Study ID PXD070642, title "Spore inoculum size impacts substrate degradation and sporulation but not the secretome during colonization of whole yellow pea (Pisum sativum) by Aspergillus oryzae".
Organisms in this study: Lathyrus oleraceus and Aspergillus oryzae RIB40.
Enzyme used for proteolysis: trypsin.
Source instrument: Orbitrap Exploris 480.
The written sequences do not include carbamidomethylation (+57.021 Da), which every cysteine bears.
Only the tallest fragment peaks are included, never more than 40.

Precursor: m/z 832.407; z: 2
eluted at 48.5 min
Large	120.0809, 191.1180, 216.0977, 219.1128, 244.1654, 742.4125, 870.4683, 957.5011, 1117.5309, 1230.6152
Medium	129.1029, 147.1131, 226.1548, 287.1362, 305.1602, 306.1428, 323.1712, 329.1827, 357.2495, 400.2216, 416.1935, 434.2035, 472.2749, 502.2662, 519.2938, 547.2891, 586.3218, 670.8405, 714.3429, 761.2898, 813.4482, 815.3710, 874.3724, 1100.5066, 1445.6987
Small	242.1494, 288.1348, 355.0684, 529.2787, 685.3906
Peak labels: {"147.1131": "y1 +K", "244.1654": "y2 +P", "357.2495": "y3 +L", "472.2749": "y4 +D", "586.3218": "y5 +N", "685.3906": "y6 +V", "742.4125": "y7 +G", "813.4482": "y8 +A", "870.4683": "y9 +G", "957.5011": "y10 +S", "1117.5309": "y11 +C", "1230.6152": "y12 +L", "1445.6987": "y14 +SQ", "219.1128": "b2 +FA", "306.1428": "b3 +S", "434.2035": "b4 +Q", "547.2891": "b5 +L", "129.1029": "y1-H2O", "226.1548": "y2-H2O", "1100.5066": "y11-NH3", "670.8405": "y13-H2O²⁺", "714.3429": "y14-H2O²⁺", "288.1348": "b3-H2O", "416.1935": "b4-H2O", "529.2787": "b5-H2O", "191.1180": "a2", "519.2938": "a5", "216.0977": "SQ internal", "242.1494": "QL internal", "287.1362": "ASQ internal", "329.1827": "SQL internal", "400.2216": "ASQL internal", "120.0809": "F immonium"}
Peptide call: FASQLCSGAGVNDLPK
Confidence: confident, 99%
Molecular formula: C71H114N20O24S
Theoretical neutral mass: 1662.8036 Da
Matched intensity: 93%
Bonds covered: 14 of 15
Protein: DNA, SC003 (AO090003000045, Q2UMD2)
Organism: Aspergillus oryzae
Order taken from the database: F1-A2